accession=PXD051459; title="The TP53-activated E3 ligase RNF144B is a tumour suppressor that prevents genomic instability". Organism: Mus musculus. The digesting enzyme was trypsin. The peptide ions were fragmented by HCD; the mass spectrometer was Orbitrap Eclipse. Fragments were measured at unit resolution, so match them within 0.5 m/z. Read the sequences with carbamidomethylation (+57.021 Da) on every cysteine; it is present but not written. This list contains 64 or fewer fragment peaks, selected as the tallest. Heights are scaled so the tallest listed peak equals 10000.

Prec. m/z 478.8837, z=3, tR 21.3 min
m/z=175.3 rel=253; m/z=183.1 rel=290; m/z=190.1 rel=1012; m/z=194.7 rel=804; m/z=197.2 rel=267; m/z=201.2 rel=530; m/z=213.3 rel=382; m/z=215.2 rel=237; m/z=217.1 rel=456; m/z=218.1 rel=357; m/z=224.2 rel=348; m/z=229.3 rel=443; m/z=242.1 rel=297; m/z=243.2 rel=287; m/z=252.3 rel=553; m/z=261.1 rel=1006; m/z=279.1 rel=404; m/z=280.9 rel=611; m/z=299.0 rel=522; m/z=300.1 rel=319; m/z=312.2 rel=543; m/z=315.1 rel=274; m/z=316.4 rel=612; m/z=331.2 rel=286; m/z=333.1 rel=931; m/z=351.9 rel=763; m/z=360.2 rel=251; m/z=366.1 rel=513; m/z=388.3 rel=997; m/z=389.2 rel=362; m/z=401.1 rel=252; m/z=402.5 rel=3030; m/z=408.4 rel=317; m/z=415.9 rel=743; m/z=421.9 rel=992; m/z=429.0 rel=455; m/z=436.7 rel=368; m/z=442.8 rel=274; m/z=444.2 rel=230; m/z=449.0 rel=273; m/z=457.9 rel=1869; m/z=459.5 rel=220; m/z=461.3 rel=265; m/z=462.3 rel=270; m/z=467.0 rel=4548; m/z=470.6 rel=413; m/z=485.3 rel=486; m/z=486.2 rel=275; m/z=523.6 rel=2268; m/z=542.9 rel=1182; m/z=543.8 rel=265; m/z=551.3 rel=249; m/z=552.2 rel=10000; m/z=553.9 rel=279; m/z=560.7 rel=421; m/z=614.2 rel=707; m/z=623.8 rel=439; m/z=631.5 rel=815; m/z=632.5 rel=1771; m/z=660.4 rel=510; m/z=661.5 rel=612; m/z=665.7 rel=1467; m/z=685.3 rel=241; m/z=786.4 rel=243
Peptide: DGCGLETAAGN(deam)GRR (prob. 90%)
PTMs: deamidation on N11
Monoisotopic mass: 1433.6317 Da
Intensity explained: 54%
Bonds covered: 7 of 13
Taxon: Mus musculus
Neutral mass: 1433.629 Da
Residues the ladder does not order: D1-G2, L5-E6, T7-A8, A9-N11, G12-R13
Peak identities: 175.3 is y1 | 388.3 is y3 | 194.7 is y3²⁺ | 631.5 is y6 | 402.5 is y8²⁺ | 523.6 is y10²⁺ | 552.2 is y11²⁺ | 421.9 is y12³⁺ | 333.1 is b3 | 542.9 is y11-H2O²⁺ | 457.9 is b10-H2O²⁺ or y9-H2O²⁺ | 467.0 is y9²⁺ or b10²⁺ | 389.2 is y3+i